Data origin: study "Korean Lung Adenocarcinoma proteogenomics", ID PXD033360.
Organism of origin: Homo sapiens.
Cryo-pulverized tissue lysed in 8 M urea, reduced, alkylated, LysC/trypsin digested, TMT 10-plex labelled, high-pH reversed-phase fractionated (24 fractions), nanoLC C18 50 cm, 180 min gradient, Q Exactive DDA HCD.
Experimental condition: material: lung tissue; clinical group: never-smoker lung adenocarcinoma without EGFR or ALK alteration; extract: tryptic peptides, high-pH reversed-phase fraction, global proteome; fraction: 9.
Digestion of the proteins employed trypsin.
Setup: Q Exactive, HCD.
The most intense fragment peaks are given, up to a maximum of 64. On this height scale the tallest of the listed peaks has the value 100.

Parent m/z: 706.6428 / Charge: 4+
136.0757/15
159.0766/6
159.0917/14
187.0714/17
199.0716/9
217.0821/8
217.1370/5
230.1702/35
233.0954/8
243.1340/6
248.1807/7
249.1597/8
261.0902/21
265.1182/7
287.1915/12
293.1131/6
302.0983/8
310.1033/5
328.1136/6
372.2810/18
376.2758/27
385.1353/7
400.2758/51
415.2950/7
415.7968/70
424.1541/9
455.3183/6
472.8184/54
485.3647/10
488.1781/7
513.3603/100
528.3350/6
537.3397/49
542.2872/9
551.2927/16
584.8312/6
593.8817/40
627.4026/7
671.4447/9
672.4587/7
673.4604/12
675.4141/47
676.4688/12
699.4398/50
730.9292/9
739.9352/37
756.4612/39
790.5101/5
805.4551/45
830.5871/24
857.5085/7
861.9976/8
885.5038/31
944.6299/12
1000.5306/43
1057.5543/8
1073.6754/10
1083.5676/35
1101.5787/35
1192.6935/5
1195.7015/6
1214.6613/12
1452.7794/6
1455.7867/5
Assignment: [TMT6plex]-GIIWGEDTLMEYLENPK[TMT6plex]K[TMT6plex]
Match confidence: very strong, 99%
Chemical formula: C121[13C]12H210N25[15N]3O36S; Calculated mass: 2822.5497 Da; Precursor mass error: -2.7 ppm; Explained intensity: 88%; Bond coverage: 16 of 17; Species: Homo sapiens; Observed mass: 2822.542 Da
Fragment matches:
imm Y 136.0757
internal GE-CO 159.0766
imm W 159.0917
internal GE 187.0714
internal DT-H2O 199.0716
internal DT 217.0821
intact tag 230.1702
internal ME-CO 233.0954
internal LE 243.1340
internal ME 261.0902
internal EY-CO 265.1182
b1+ 287.1915
internal EY 293.1131
internal GED 302.0983
a2+ 372.2810
y1+ 376.2758
b2+ 400.2758
y3++ 415.7968
internal MEY 424.1541
internal PK[TMT6plex] 455.3183
y4++ 472.8184
a3+ 485.3647
internal WGED 488.1781
b3+ 513.3603
y5-H2O++ 528.3350
y5++ 537.3397
y6++ 593.8817
a4+ 671.4447
y7++ 675.4141
b4+ 699.4398
y8-H2O++ 730.9292
y8++ 739.9352
b5+ 756.4612
y9++ 805.4551
y3+ 830.5871
a6+ 857.5085
y10++ 861.9976
b6+ 885.5038
y4+ 944.6299
b7+ 1000.5306
y5+ 1073.6754
b8-H2O+ 1083.5676
b8+ 1101.5787
b9+ 1214.6613